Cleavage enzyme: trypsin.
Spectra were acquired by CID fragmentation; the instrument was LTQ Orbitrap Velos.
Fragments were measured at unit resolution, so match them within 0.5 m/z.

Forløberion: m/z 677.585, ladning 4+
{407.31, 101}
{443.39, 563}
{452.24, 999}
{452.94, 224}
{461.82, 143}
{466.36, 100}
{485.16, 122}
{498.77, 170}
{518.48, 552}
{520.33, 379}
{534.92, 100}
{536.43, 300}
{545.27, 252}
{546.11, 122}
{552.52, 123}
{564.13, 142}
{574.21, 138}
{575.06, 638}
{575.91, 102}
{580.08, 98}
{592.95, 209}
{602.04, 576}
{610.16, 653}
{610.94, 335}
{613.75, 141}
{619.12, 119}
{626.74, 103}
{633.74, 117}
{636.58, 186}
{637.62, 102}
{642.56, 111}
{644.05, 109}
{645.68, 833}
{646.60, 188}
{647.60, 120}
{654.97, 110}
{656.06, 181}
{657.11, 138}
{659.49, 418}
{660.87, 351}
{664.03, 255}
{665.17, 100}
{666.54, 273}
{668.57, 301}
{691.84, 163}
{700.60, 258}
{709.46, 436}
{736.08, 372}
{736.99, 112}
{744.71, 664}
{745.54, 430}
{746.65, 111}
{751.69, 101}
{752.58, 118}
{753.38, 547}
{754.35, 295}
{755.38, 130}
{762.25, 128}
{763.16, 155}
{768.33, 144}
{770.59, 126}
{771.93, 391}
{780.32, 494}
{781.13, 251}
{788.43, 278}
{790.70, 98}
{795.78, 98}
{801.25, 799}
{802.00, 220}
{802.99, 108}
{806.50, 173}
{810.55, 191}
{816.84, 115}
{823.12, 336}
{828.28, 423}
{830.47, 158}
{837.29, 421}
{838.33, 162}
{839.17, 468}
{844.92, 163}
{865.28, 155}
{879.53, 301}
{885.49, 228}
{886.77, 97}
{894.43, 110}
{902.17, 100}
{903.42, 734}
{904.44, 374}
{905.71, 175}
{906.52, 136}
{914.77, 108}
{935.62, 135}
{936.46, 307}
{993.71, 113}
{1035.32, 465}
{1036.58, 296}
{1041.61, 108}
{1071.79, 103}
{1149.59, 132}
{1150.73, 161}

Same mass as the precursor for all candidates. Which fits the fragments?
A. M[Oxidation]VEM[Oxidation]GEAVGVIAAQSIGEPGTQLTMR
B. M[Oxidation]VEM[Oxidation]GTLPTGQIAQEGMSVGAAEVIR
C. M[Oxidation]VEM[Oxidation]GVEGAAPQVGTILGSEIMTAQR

Choose A, M[Oxidation]VEM[Oxidation]GEAVGVIAAQSIGEPGTQLTMR. Matches among the b and y ions: 18 for A, 5 for B and 7 for C.

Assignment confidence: 0.99
Fragment matches: 407.31 y3; 520.33 y4; 645.68 b13++ or y12++; 709.46 y13++ or b6; 744.71 y14++ or b15-H2O++; 753.38 b15++; 780.32 b7 or y15++; 806.50 y7; 837.29 y16++; 879.53 b8; 886.77 y17++; 903.42 y8; 904.44 y8 iso1; 936.46 b9; 1035.32 b10